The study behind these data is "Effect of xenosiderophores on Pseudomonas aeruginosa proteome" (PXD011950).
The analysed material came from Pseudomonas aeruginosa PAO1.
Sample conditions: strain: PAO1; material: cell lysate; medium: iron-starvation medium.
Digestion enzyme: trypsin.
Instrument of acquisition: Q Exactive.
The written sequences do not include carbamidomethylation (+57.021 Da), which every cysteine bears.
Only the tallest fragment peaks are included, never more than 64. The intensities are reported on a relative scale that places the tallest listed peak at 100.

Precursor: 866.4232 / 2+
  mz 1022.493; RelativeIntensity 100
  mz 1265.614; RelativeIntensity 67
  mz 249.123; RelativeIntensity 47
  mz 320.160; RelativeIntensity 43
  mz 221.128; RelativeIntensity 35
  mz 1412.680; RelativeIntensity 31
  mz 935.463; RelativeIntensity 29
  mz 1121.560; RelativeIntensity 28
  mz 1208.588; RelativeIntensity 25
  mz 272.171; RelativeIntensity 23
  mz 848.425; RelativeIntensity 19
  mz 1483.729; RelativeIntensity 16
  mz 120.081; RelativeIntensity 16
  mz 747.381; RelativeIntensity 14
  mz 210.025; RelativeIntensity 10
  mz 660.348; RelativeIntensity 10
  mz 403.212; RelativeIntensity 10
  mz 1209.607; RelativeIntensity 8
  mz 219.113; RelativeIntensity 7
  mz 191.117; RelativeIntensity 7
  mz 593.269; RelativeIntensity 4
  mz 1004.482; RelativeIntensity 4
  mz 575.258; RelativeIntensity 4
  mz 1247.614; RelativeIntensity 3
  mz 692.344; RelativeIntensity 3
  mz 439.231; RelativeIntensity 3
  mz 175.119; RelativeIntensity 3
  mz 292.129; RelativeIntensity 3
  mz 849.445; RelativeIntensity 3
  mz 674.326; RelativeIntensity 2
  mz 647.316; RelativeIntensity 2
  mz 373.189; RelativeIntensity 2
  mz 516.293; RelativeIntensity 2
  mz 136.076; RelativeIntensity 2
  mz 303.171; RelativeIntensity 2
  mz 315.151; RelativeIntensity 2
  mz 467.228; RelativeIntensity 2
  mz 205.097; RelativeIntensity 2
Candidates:
  TFAFGSVSSTSGSLMPR (confidence 99%)
Mods: none
Elemental formula: C75H118N20O25S
Calculated mass: 1730.8298 Da
Protein: Solute-binding protein family 3/N-terminal domain-containing protein (PA3313, Q9HYT1)
Taxon: Pseudomonas aeruginosa
Observed mass: 1730.832 Da
Peak annotations: 120.081: immonium F; 175.119: y1; 191.117: FA-28 internal; 205.097: FG internal; 219.113: FA internal; 221.128: a2; 249.123: b2; 272.171: y2; 292.129: FGS internal; 320.160: b3; 403.212: y3; 439.231: a4; 467.228: b4; 516.293: y4; 593.269: b6-18; 660.348: y6; 692.344: b7-18; 747.381: y7; 848.425: y8; 935.463: y9; 1004.482: y10-18; 1022.493: y10; 1121.560: y11; 1208.588: y12; 1247.614: y13-18; 1265.614: y13; 1412.680: y14; 1483.729: y15